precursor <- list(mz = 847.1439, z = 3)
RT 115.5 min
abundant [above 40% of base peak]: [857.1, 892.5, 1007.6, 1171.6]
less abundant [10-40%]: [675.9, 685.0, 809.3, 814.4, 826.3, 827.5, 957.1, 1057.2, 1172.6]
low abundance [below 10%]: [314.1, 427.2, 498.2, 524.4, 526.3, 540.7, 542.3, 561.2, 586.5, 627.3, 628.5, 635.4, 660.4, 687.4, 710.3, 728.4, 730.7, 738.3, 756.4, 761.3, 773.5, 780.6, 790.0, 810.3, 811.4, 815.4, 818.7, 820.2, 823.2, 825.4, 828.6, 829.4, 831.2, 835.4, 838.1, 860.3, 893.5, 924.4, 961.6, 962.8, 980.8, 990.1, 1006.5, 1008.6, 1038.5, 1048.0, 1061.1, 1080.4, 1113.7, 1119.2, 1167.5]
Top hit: AELLVTEAPSK(+229.16)PITVTVEEQR (confidence 0.99)
PTMs: a TMT 6/10/11-plex tag on K11; Calculated mass: 2538.4108 Da; Matched intensity: 74%; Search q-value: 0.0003; From protein: Basement membrane-specific heparan sulfate proteoglycan core protein (HSPG2, P98160); Location: 1759-1779; Species: Homo sapiens; Residues the ladder does not order: A1-L3, S10-K11, P12-I13, Q20-R21
Labelled peaks: 561.2 y4+ | 660.4 y5+ | 761.3 y6+ | 860.3 y7+ | 961.6 y8+ | 1171.6 y10+ | 586.5 y10++ | 857.1 y13++ | 892.5 y14++ | 957.1 y15++ | 1007.6 y16++ | 1057.2 y17++ | 1113.7 y18++ | 314.1 b3+ | 427.2 b4+ | 526.3 b5+ | 627.3 b6+ | 756.4 b7+ | 827.5 b8+ | 924.4 b9+ | 685.0 b11++ | 790.0 b13++ | 990.1 b17++ | 1119.2 b19++ | 809.3 b8-H2O+ | 675.9 b11-H2O++ | 810.3 b8-H2O+ iso1 | 828.6 b8+ iso1 | 962.8 y8+ iso1 | 1172.6 y10+ iso1

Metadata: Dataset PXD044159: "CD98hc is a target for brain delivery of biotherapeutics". Sample species: Homo sapiens. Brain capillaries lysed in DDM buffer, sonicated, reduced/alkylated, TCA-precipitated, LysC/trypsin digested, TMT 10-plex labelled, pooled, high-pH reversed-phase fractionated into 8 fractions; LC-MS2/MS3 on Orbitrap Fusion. Digested with trypsin. These are CID spectra acquired on Orbitrap Fusion. MS2 resolution: low (0.5 m/z tolerance).